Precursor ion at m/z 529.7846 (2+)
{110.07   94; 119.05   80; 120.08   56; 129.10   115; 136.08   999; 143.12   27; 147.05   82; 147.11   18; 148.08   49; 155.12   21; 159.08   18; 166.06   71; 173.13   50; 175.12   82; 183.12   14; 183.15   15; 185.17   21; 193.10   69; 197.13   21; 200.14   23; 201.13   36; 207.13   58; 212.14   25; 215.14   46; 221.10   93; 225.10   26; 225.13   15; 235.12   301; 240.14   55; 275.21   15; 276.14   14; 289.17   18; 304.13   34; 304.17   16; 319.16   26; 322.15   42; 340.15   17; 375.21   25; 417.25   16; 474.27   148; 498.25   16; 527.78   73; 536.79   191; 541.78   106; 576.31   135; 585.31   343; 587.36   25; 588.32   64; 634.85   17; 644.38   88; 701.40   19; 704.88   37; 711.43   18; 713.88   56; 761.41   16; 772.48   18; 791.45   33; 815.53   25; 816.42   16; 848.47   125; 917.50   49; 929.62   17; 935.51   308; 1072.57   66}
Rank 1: ELDLGLENR
Certainty: 90%
Mods: none; Calculated monoisotopic mass: 1057.5404 Da; Precursor error: +13.5 ppm; Matched intensity: 5%; Bonds covered: 4 of 8; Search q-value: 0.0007; From protein: ABC transporter ATP-binding protein (RAK27_06770, A0AAW9JPH3); Order taken from the database: E1-D3, G5-E7
Peak assignments: {"175.12": "y1+", "215.14": "a2+", "225.13": "b2-H2O+", "289.17": "y2+", "340.15": "b3-H2O+", "588.32": "y5+", "701.40": "y6+"}

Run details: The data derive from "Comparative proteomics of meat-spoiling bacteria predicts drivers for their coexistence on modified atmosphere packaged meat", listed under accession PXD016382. Sample conditions: material: bacterial cells; medium: meat simulation medium; time: exponential growth phase. The protein sample was treated with trypsin for digestion. The measurements used Q Exactive HF-X as the mass spectrometer and HCD for fragmentation.